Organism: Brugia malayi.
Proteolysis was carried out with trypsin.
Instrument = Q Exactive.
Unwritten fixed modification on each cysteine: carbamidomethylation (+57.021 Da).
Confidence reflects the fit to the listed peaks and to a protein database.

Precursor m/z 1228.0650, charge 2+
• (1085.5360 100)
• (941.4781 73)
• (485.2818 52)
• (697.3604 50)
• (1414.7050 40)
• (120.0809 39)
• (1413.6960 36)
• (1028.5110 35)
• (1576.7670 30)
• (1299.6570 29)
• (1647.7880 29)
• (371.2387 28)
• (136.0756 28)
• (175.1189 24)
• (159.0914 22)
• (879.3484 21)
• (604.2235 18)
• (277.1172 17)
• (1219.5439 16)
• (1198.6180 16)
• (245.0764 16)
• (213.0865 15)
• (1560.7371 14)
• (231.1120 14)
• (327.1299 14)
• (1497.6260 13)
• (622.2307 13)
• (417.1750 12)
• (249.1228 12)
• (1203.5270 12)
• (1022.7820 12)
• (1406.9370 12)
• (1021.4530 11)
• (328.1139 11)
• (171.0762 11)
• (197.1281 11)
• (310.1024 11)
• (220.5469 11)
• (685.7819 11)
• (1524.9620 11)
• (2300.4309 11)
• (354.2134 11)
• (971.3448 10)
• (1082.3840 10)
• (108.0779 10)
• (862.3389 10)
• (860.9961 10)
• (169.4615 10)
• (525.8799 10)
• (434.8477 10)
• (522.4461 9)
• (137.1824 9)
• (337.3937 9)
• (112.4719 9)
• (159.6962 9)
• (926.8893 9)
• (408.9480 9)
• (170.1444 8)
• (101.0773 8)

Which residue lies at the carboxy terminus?
R, that is, arginine.

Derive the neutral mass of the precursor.
2454.115 Da [(m/z − 1.00728) × 2].

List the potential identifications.
- EFEDTWAYNTIGSPFPDNPVR | 99%

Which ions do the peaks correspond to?
175.12 (y1), 371.24 (y3), 485.28 (y4), 697.36 (y6), 941.48 (y8), 1028.51 (y9), 1085.54 (y10), 1198.62 (y11), 1299.66 (y12), 1413.70 (y13), 1576.77 (y14), 277.12 (b2), 622.23 (b5), 879.35 (b7), 354.21 (y3-NH3), 604.22 (b5-H2O), 249.12 (a2), 1219.54 (precursor-NH3(2+)), 197.13 (internal PV), 213.09 (internal PD), 245.08 (internal ED), 327.13 (internal PDN), 120.08 (immonium F), 136.08 (immonium Y), 159.09 (immonium W), 1414.71 (y13 M+1)

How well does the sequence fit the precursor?
Since the calculated m/z is 1228.0637, the error works out to +1.1 ppm.

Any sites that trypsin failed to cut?
None.

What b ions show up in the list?
b2, b5 and b7.